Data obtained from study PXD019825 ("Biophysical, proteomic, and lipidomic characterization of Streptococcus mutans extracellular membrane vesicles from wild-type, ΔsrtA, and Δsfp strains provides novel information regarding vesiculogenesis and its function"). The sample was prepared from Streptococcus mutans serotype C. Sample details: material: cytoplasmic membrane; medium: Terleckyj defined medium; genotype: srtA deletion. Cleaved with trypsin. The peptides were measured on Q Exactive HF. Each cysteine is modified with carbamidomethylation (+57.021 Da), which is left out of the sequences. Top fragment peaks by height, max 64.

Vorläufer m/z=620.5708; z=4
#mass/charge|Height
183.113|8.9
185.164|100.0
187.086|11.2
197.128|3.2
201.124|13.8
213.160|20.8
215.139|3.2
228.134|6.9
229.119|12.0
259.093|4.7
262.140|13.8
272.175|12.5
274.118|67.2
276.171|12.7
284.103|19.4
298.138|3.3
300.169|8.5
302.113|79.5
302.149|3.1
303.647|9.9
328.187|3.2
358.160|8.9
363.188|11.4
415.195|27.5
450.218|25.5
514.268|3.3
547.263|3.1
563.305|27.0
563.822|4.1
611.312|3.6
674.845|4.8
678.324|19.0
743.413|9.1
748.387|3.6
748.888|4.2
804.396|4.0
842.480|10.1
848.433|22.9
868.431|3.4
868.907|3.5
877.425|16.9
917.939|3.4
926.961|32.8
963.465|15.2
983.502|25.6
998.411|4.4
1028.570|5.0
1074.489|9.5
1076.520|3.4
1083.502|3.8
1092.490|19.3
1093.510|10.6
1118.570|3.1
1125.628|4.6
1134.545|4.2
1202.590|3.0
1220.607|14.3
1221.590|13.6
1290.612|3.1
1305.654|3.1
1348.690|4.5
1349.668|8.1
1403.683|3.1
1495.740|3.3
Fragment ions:
ion	m/z
internal-LS-H2O	183.113
a2	185.164
internal-LS	201.124
b2	213.160
internal-ID	229.119
internal-EE	259.093
y2	262.140
internal-WL-CO	272.175
internal-DW-CO	274.118
internal-FK	276.171
internal-WL	300.169
internal-DW	302.113
b3	328.187
internal-VEE	358.160
y3	363.188
internal-IDW	415.195
y4	450.218
b4	514.268
y5	563.305
y12++	674.845
y6	678.324
y13++	748.387
y13++ 13C	748.888
y14-NH3++	804.396
y8	848.433
y15-H2O++	868.431
y15-NH3++	868.907
y15++	877.425
y16-H2O++	917.939
y16++	926.961
y9	963.465
y17++	983.502
y10-H2O	1074.489
y10	1092.490
y11-H2O	1202.590
y11	1220.607
y12	1348.690
y13	1495.740
Best match: VIDWLVEEFKKEN(+0.98)GIDLSTDK (99%)
Theoretical neutral mass: 2478.2530 Da
Backbone bonds with an ion: 16 of 20
Protein match: Chaperone protein DnaK (dnaK, O06942)
Protein's organism: Streptococcus mutans
Precursor neutral mass: 2478.254 Da
Order taken from the database: V1-I2, G14-I15, D20-K21